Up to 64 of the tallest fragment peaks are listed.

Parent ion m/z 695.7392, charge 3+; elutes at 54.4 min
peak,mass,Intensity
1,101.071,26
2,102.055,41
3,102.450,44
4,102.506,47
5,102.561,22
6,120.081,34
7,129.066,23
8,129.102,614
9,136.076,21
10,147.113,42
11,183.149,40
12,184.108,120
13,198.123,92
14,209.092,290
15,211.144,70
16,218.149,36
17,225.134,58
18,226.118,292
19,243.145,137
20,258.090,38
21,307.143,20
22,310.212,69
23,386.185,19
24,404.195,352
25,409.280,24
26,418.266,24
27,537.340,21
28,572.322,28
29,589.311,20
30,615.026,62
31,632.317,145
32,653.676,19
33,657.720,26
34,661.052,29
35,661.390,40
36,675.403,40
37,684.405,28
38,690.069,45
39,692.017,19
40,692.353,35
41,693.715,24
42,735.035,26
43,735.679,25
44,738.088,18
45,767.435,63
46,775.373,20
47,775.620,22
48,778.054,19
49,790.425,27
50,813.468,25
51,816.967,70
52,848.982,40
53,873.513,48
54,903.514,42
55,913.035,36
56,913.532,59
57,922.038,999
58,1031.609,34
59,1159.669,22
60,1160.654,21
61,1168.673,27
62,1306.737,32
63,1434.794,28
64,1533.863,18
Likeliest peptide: NKPLVVQFQKLDKESLAK (99%)
Modifications: none
Calculated monoisotopic mass: 2084.1994 Da
Mass error: -1.7 ppm
Matched intensity: 72%
Bonds covered: 14 of 17
Stretches of unproven order: N1-K2, K13-E14, S15-L16
Labelled peaks:
101.07: Imm-Q
102.06: Imm-E
120.08: Imm-F
129.10: y_1-H2O
147.11: y_1
183.15: PL-CO internal
211.14: PL internal
218.15: y_2
225.13: b_2-H2O
226.12: b_2-NH3
243.15: b_2
310.21: PLV internal
404.20: QFQ internal
409.28: PLVV internal
418.27: y_4
537.34: PLVVQ internal
615.03: y_16^3
675.40: y_6
684.41: PLVVQF internal
690.07: p-NH3^3
767.44: y_13^2
790.43: y_7
816.97: y_14^2
873.51: y_15^2
903.51: y_8
913.04: y_16-H2O^2
913.53: y_16-NH3^2
922.04: y_16^2
1031.61: y_9
1159.67: y_10
1306.74: y_11
1434.79: y_12
1533.86: y_13

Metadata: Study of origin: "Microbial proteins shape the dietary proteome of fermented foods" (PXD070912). Recorded for this sample: material: tempeh; extract: SDS lysate, S-Trap tryptic peptides. Protease: trypsin. Spectra from Orbitrap Exploris 480, fragmentation method HCD.